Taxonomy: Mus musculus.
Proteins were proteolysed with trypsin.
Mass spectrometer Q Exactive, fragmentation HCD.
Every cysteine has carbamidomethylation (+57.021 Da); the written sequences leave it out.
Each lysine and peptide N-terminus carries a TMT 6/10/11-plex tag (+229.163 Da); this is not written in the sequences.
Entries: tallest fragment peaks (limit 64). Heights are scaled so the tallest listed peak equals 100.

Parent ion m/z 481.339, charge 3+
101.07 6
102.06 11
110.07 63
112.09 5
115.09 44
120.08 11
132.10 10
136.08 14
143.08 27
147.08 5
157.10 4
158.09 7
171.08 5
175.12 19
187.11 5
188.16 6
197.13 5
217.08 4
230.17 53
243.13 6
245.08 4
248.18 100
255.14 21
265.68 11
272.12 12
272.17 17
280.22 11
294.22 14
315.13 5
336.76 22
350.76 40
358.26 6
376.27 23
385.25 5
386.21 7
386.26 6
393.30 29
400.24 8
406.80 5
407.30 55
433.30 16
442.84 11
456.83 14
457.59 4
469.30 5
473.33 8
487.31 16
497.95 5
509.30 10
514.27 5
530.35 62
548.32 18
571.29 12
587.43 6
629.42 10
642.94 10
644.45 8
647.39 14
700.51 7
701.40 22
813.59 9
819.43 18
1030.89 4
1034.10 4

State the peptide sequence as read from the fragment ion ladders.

Taking the precursor at m/z 481.339 with its charge of 3+, we get a neutral mass of 1440.995 Da.

Starting from water plus a proton (19.018), the y series reads from the C-terminus:
y1 376.27: +357.25 = K(+229.16)
y2 433.30: +57.03 = G
y3 530.35: +97.05 = P
y4 629.42: +99.07 = V
From the final y ion to the whole peptide (MH+): 812.58 = a stretch of undetermined residues

b ions, from the N-terminus, starting at a proton (1.007):
b1 587.43: +586.42 = K(+229.16) with the terminal +229.16
b2 700.51: +113.08 = L/I
b3 813.59: +113.08 = L/I

The peptide that matches is KLLVPGK, with a calculated mass of 1441.000 Da. Telling L from I takes more than these masses.

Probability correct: 0.99
Peak identities: 376.27 (y1), 433.30 (y2), 530.35 (y3), 265.68 (y3^2), 629.42 (y4), 587.43 (b1), 294.22 (b1^2), 700.51 (b2), 350.76 (b2^2), 813.59 (b3), 407.30 (b3^2), 456.83 (b4^2), 358.26 (y1-H2O), 230.17 (intact tag)